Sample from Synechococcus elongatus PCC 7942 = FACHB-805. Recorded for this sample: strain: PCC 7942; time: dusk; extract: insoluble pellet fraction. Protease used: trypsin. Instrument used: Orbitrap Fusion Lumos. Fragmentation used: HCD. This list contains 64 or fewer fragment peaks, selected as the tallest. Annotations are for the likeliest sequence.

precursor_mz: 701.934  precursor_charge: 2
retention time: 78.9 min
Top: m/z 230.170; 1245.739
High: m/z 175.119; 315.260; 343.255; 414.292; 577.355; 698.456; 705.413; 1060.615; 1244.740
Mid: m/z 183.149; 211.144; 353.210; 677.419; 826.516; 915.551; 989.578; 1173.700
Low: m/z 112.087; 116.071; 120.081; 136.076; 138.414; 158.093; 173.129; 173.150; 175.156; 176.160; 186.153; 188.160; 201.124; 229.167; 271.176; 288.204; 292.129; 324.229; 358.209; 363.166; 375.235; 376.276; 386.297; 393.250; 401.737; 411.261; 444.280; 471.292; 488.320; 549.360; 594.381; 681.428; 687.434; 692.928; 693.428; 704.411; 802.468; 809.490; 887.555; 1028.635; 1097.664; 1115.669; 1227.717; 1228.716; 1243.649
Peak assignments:
175.119 → y1
288.204 → y2
375.235 → y3
488.320 → y4
698.456 → y6
826.516 → y7
989.578 → y8
1060.615 → y9
343.255 → b1
414.292 → b2
577.355 → b3
705.413 → b4
802.468 → b5
915.551 → b6
1028.635 → b7
1115.669 → b8
158.093 → y1-NH3
271.176 → y2-NH3
358.209 → y3-NH3
471.292 → y4-NH3
681.428 → y6-NH3
809.490 → y7-NH3
1097.664 → b8-H2O
315.260 → a1
386.297 → a2
549.360 → a3
677.419 → a4
887.555 → a6
692.928 → parent-H2O^2
693.428 → parent-NH3^2
173.129 → IS-CO internal
183.149 → PI-CO internal
201.124 → IS internal
211.144 → PI internal
292.129 → YQ internal
324.229 → PII internal
363.166 → AYQ internal
411.261 → PIIS internal
112.087 → R-NH3 immonium
136.076 → Y immonium
230.170 → cleaved tag
Best hit: [+229.1629]-LAYQPIISLR (high, 99%)
Calculated mass: 1401.8547 Da
Intensity explained: 74%
Bonds covered: 9 of 9
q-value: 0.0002